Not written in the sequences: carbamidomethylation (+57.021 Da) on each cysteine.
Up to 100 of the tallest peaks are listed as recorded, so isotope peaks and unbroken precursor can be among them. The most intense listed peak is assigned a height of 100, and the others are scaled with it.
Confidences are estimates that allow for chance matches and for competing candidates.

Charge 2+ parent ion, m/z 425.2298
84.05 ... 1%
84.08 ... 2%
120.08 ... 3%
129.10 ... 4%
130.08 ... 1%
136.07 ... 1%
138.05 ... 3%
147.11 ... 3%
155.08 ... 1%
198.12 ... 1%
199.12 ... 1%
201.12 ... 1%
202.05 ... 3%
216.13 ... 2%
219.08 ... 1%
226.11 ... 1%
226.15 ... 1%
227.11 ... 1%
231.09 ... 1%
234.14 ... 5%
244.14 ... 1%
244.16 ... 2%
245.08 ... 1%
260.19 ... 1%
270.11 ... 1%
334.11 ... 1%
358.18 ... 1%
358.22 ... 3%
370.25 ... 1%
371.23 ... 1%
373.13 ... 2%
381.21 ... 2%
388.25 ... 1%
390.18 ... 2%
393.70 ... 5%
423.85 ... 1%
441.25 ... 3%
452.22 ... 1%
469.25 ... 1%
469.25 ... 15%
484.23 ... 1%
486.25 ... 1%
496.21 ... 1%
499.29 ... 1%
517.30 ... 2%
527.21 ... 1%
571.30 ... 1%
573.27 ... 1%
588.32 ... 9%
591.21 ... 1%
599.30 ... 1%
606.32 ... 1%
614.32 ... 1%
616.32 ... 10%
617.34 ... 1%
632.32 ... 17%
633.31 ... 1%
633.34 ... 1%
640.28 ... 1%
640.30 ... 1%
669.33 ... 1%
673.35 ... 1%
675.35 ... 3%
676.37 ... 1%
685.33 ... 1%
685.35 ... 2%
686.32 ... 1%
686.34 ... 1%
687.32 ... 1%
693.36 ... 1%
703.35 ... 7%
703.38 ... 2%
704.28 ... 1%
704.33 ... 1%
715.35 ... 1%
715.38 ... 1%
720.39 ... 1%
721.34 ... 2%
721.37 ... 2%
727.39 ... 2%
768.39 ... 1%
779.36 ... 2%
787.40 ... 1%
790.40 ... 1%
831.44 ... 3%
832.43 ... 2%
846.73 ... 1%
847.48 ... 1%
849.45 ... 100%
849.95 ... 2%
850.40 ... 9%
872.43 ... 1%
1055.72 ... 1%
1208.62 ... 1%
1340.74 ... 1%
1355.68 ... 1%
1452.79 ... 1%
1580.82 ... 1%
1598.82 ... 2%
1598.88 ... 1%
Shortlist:
* RSPQFSK (0.95)
Mods: none | Chemical formula: C37H60N12O11 | Theoretical neutral mass: 848.4505 Da | Mass error: -6.4 ppm | Intensity explained: 62% | Cleavages seen: 5 of 6 | Species: Helicobacter pylori | Observed mass: 848.445 Da
Annotated peaks: 147.11 [y1 +K], 234.14 [y2 +S], 381.21 [y3 +F], 606.32 [y5 +PQ], 693.36 [y6 +S], 244.14 [b2 +RS], 469.25 [b4 +PQ], 616.32 [b5 +F], 703.35 [b6 +S], 129.10 [y1-H2O], 130.08 [y1-NH3], 216.13 [y2-H2O], 227.11 [b2-NH3], 452.22 [b4-NH3], 685.33 [b6-H2O], 686.32 [b6-NH3], 441.25 [a4], 588.32 [a5], 675.35 [a6], 849.45 [precursor], 120.08 [imm. F]

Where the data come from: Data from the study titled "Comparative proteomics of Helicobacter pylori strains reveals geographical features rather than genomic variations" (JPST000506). Conditions of this sample: organism: Helicobacter pylori. The protease used was trypsin.